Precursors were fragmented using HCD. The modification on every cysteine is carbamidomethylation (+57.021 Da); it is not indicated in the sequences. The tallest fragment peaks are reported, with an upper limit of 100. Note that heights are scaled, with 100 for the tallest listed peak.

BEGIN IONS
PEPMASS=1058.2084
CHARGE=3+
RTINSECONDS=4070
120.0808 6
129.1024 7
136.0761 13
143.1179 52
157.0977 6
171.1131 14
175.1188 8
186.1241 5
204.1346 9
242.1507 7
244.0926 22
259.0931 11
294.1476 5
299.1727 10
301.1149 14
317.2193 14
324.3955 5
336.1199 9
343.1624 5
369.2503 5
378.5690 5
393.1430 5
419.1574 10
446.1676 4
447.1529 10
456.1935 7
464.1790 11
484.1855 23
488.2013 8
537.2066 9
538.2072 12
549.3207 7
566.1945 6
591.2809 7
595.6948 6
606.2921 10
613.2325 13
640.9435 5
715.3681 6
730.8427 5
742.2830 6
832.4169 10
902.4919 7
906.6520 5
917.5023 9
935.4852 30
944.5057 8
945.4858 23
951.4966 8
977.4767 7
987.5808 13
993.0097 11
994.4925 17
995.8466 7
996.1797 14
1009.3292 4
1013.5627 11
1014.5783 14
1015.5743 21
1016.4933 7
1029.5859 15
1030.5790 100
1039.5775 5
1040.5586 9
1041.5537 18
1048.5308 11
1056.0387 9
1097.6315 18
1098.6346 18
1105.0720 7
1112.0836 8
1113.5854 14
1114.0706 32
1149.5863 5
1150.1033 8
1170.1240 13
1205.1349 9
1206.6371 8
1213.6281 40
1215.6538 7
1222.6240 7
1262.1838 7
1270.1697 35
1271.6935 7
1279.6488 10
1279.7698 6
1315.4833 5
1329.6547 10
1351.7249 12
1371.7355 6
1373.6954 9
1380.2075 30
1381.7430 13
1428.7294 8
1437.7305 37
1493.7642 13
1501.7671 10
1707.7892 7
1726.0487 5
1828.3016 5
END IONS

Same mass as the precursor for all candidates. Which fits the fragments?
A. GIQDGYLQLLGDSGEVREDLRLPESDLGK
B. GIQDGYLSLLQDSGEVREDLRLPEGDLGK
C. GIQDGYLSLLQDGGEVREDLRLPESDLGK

Candidate B, GIQDGYLSLLQDSGEVREDLRLPEGDLGK. Matched b and y ions: 13 for A, 18 for B and 16 for C.

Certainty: almost certain, 99%
Labelled peaks: 143.1179: a2 | 1213.6281: y22²⁺ | 1437.7305: y26²⁺ | 1270.1697: y23²⁺ | 1380.2075: y25²⁺ | 935.4852: y17²⁺ | 1098.6346: y10 13C | 1097.6315: y10 | 317.2193: y3 | 171.1131: b2 | 1113.5854: y20²⁺ | 301.1149: int(QDG) | 136.0761: immonium Y | 1170.1240: y21²⁺ | 1351.7249: y24²⁺ | 464.1790: int(QDGY) | 993.0097: y18²⁺ | 1048.5308: y19-NH3²⁺ | 299.1727: b3 | 1501.7671: y27²⁺ | 204.1346: y2 | 1205.1349: y22-NH3²⁺ | 336.1199: int(DGY) | 1428.7294: b26²⁺ | 549.3207: y10²⁺ | 129.1024: y1-H2O | 1105.0720: y20-NH3²⁺ | 715.3681: y7 | 343.1624: int(GDLG) | 186.1241: y2-H2O